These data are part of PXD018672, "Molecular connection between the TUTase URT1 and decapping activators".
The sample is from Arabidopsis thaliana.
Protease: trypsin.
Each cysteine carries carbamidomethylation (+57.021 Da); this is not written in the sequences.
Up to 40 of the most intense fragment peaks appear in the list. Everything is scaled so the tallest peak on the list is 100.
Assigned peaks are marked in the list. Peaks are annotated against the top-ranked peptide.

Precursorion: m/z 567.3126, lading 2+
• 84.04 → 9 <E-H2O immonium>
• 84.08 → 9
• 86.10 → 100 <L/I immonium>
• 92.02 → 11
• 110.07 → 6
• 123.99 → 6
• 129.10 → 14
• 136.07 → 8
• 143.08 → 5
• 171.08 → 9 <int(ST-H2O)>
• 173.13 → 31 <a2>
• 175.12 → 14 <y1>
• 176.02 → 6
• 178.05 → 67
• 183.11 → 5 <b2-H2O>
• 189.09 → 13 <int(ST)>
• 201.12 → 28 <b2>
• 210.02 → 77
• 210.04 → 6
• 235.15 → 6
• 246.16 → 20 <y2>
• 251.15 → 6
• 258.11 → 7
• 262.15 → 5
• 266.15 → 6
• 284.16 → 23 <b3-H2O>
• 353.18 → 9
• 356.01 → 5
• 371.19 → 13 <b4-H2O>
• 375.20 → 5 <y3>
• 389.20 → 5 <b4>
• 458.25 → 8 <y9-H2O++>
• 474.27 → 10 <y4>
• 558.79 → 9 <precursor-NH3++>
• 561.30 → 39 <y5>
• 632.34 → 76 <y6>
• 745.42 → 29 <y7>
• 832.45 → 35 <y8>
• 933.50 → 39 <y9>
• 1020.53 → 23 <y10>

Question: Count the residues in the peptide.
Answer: It contains 11 residues.

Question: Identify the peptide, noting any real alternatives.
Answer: {"ISTSLASVEAR": 0.99}

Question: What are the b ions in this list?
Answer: b2 and b4.